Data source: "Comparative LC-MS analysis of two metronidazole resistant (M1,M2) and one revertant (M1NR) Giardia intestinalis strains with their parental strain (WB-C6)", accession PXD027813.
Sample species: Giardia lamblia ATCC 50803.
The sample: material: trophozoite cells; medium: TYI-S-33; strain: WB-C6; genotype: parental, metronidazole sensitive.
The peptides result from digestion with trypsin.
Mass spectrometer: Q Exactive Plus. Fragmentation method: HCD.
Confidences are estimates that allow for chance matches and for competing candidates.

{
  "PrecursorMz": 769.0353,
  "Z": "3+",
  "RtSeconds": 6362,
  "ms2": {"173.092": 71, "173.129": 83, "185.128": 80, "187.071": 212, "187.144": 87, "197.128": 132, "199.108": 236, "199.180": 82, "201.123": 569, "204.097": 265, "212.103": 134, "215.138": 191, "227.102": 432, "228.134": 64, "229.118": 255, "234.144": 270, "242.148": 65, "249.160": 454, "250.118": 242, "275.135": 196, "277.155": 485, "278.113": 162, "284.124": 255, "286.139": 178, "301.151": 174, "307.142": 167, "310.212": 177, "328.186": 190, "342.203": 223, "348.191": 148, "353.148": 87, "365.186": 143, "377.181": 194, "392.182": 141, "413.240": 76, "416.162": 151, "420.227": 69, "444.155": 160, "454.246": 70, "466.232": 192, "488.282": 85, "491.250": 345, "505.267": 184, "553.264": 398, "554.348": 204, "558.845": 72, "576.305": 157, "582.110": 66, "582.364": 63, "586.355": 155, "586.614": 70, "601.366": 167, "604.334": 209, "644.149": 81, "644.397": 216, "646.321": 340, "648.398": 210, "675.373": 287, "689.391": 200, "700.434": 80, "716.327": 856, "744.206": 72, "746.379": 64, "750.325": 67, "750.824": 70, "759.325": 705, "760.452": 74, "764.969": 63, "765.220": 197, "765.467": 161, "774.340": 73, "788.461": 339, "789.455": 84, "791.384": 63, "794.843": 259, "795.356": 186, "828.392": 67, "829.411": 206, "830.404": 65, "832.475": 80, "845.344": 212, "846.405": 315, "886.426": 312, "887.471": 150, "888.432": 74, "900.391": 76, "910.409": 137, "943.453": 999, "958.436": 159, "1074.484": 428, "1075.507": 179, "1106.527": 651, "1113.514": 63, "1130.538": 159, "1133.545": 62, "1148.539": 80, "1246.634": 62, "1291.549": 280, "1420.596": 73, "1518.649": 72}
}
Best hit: YLVDILAPEGC[+57.0215]MGGIYSTMSK
Estimated confidence: 0.99
Formula: C101H161N23O32S3
Calculated monoisotopic mass: 2304.0840 Da
Intensity explained: 41%
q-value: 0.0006
Organism: Giardia intestinalis
Precursor neutral mass: 2304.084 Da
Order not fixed by the main ion series: Y1-L2, V3-D4, G10-C11, S20-K21
Ion assignments: 228.13 (int. GGI) | 234.14 (y(2)+) | 249.16 (a(2)+) | 277.16 (b(2)+) | 284.12 (int. PEG) | 328.19 (int. LVD) | 342.20 (int. DIL) | 365.19 (y(3)+) | 413.24 (int. DILA) | 444.16 (int. PEGC[+57.0215]) | 466.23 (y(4)+) | 491.25 (b(4)+) | 553.26 (y(5)+) | 604.33 (b(5)+) | 716.33 (y(6)+) | 750.33 (y(14)-H2O++) | 750.82 (y(14)-H2O++ 13C) | 759.33 (y(14)++) | 788.46 (b(7)+) | 794.84 (y(15)++) | 829.41 (y(7)+) | 886.43 (y(8)+) | 943.45 (y(9)+) | 1074.48 (y(10)+) | 1291.55 (y(12)+) | 1420.60 (y(13)+)